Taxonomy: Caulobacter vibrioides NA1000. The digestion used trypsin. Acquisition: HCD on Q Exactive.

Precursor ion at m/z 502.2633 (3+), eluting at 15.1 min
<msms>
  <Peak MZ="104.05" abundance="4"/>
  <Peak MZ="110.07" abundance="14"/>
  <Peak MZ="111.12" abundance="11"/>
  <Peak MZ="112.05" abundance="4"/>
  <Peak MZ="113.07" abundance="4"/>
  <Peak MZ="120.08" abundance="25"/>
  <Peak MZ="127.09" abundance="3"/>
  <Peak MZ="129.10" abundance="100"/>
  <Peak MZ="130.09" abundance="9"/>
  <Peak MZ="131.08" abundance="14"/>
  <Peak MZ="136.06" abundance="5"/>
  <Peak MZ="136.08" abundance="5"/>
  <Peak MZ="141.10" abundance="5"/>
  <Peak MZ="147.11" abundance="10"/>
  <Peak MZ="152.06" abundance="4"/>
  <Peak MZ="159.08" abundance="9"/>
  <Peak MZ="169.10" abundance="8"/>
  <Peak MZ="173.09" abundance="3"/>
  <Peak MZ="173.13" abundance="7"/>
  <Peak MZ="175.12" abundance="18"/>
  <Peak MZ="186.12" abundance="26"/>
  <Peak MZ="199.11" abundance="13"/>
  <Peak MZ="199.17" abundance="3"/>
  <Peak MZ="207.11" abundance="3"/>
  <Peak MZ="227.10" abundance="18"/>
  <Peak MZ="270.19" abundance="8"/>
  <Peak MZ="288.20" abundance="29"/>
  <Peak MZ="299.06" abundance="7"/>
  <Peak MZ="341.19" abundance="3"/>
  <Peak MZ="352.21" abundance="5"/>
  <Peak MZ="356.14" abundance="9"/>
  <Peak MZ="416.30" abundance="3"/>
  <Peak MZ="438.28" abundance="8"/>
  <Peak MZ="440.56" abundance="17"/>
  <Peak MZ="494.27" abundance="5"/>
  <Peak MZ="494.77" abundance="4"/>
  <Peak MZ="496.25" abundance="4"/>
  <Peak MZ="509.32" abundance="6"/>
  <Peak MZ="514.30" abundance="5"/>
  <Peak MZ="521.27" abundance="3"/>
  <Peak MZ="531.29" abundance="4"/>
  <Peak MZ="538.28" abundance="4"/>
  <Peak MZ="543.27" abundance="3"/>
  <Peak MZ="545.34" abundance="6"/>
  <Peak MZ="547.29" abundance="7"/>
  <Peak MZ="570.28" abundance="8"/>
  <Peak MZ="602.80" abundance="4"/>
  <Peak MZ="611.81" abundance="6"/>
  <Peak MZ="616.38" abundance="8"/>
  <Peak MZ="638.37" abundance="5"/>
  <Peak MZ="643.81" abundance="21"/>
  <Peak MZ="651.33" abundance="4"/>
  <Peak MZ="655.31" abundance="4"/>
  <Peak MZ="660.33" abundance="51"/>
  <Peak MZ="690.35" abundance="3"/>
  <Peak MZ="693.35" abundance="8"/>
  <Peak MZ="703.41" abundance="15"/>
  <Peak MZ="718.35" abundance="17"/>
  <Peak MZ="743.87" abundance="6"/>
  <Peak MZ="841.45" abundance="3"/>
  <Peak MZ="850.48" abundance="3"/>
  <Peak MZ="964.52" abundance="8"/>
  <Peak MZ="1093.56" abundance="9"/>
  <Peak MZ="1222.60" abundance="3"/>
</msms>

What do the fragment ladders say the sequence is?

The 3+ precursor ion, m/z 502.2633, has neutral mass 1503.768 Da.

We read the y series from the C-terminus, starting from water plus a proton (19.018):
y1 147.11: +128.09 = K
y3 416.30: +269.19 = tentatively L/I + R, order unknown
y4 545.34: +129.04 = E
y5 616.38: +71.04 = A
y6 703.41: +87.03 = S
y7 850.48: +147.07 = F
y 964.52: +114.04 = perhaps N, or G + G
y 1093.56: +129.04 = E
y 1222.60: +129.04 = E
From the last y ion to the intact peptide (MH+): 282.18 = a stretch of undetermined residues

The b-ion series, read from the N-terminus, with a start of 1.007 (one proton):
b2 186.12: +185.11 = tentatively G + K, order unknown
b 655.31: +469.19 = a stretch of undetermined residues

b 186.12 plus y 1222.60 differs from the neutral mass plus two protons by 97.06 = P

Combined: [185.11]PEE[114.04]FSAE[269.19]K. These steps give only the mass of each gap.

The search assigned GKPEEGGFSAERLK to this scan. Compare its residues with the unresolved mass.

GK accounts for the 185.11 gap (calc. 185.116).
GG accounts for the 114.04 gap (calc. 114.043).
RL accounts for the 269.19 gap (calc. 269.185).
The whole peptide comes to 1503.768 Da, against 1503.768 measured.

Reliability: firm
Ions assigned: 147.11: y1; 416.30: y3; 545.34: y4; 616.38: y5; 703.41: y6; 352.21: y6²⁺; 850.48: y7; 964.52: y9; 1093.56: y10; 547.29: y10²⁺; 1222.60: y11; 611.81: y11²⁺; 660.33: y12²⁺; 440.56: y12³⁺; 186.12: b2; 655.31: b7; 129.10: y1-H2O; 130.09: y1-NH3; 538.28: y10-H2O²⁺; 602.80: y11-H2O²⁺; 651.33: y12-H2O²⁺; 169.10: b2-NH3; 356.14: internal-PEE; 120.08: imm F